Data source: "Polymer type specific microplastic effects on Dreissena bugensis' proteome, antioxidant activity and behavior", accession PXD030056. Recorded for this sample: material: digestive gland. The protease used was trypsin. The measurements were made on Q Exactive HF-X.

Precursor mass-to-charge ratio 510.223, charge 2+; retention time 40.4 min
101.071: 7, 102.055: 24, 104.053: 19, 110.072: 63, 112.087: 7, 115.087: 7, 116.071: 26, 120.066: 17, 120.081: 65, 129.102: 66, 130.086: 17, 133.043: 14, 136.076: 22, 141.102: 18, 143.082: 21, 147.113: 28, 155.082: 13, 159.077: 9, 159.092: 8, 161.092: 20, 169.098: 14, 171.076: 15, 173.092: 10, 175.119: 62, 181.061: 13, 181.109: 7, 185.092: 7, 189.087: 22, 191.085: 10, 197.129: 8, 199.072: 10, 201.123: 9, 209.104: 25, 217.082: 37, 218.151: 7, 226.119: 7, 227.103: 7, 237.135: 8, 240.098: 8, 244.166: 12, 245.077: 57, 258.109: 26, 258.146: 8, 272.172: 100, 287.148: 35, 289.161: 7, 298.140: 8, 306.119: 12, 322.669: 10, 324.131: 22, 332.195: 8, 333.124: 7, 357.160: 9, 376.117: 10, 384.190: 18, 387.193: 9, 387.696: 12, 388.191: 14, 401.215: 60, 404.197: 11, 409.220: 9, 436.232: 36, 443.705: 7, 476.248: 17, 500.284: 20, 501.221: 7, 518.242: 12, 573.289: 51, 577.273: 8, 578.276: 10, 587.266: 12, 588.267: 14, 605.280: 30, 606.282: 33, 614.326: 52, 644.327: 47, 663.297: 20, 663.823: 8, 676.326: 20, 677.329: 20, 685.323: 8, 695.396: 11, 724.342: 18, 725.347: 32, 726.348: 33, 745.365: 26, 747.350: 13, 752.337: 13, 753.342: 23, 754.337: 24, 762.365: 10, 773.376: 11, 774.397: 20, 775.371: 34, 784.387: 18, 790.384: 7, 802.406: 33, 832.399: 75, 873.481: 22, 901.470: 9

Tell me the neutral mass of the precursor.
In daltons, 1018.431, from (m/z − 1.00728) × 2.

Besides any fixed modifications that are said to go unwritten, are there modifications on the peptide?
No reportable modification.

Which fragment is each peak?
* 175.119 = y1
* 289.161 = y2
* 436.232 = y3
* 573.289 = y4
* 287.148 = y4(2+)
* 644.327 = y5
* 322.669 = y5(2+)
* 775.371 = y6
* 388.191 = y6(2+)
* 245.077 = b2
* 376.117 = b3
* 443.705 = y7-H2O(2+)
* 217.082 = a2
* 501.221 = prec-H2O(2+)
* 102.055 = Imm-E
* 104.053 = Imm-M
* 110.072 = Imm-H
* 112.087 = Imm-R-NH3
* 120.081 = Imm-F

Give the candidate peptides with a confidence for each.
DEMAHFNR, high

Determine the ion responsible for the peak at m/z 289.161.
mz=289.161; ion=y2; description=the last 2 residues (NR), charge 1+